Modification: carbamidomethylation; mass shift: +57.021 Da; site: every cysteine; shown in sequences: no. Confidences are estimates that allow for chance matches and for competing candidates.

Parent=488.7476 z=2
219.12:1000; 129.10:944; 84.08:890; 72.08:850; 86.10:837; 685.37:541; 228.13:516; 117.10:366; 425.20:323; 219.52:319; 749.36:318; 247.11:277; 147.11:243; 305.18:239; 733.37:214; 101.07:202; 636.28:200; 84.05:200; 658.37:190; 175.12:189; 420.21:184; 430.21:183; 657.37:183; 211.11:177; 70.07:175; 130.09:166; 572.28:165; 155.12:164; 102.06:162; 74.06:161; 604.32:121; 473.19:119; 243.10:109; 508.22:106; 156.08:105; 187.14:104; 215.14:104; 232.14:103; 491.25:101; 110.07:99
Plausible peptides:
1. VQIQM(ox)EGR (almost certain)
Monoisotopic mass: 975.4808 Da; Precursor error: -0.1 ppm; Explained intensity: 41%; Cleavages seen: 5 of 7; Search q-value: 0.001; From protein: RH64870p (Ucp4A, Q9VX14); Residues: 170-177; Taxon: Drosophila melanogaster; Neutral mass: 975.481 Da
Explained peaks: imm(V) at 72.08, imm(L/I) at 86.10, y6-CH4SO at 685.37, b2 at 228.13, y6 at 749.36, imm(Q) at 101.07, y5 at 636.28, imm(E-H2O) at 84.05, y1 at 175.12, y7-H2O(2+) at 430.21, b2-NH3 at 211.11, y5-CH4SO at 572.28, imm(E) at 102.06, y4 at 508.22, y2 at 232.14

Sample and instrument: Material from Drosophila melanogaster was analysed. Recorded for this sample: material: flight muscle. The proteins had been digested by trypsin. Note that the data were acquired on Q Exactive HF with HCD fragmentation.